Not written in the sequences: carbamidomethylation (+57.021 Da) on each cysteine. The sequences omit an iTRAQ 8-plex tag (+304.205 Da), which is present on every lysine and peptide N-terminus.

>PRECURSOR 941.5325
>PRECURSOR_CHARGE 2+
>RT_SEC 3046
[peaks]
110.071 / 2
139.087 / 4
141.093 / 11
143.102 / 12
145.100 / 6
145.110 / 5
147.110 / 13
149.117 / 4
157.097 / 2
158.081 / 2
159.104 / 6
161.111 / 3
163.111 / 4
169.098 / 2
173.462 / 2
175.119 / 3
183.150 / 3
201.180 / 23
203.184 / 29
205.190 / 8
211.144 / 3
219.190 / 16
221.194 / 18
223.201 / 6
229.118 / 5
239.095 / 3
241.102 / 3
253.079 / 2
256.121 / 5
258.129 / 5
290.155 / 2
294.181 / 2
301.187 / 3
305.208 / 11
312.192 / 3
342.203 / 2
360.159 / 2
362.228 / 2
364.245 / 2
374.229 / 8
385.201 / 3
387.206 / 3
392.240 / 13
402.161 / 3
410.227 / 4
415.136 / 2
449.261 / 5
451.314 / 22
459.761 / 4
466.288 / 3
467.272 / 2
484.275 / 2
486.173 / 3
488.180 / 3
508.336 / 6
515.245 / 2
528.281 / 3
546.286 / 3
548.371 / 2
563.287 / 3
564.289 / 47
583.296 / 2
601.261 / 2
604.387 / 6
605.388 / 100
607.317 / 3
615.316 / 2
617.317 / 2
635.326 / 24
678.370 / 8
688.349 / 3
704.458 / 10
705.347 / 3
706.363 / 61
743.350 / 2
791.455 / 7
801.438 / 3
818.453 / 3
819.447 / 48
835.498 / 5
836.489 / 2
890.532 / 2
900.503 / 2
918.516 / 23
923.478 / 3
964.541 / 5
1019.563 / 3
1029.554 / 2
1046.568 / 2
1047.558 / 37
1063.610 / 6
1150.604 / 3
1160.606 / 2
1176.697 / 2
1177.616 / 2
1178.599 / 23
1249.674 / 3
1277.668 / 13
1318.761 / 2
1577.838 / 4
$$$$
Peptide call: SGDAAIVEMVPGK (near certain)
Molecular formula: C68[13C]14H140N20[15N]2O25S
Mass error: +0.7 ppm
Share of listed intensity explained: 61%
Backbone bonds with an ion: 12 of 12
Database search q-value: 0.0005
Observed mass: 1881.050 Da
Residues whose order the peaks leave open: none
Peak annotations: 605.388: y3, 706.363: b5, 819.447: b6, 564.289: b3, 1047.558: b8, 635.326: b4, 1178.599: b9, 918.516: b7, 451.314: y1, 392.240: b1, 1277.668: b10, 704.458: y4, 678.370: a5, 791.455: a6, 1063.610: y7, 508.336: y2, 449.261: b2, 835.498: y5, 229.118: VE internal, 964.541: y6, 688.349: b5-H2O, 1249.674: a10, 1150.604: a9, 546.286: b3-H2O, 801.438: b6-H2O, 1019.563: a8, 1176.697: y8, 342.203: IVE internal, 1029.554: b8-H2O, 360.159: VEM internal, 1046.568: y7-NH3, 364.245: a1, 617.317: b4-H2O, 1318.761: y10, 900.503: b7-H2O

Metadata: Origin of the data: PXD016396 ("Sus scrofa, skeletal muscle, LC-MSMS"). The sample analysed here came from Sus scrofa domesticus. Digestion of the proteins employed trypsin. Mass spectrometer: Orbitrap Fusion. Fragmentation method: HCD.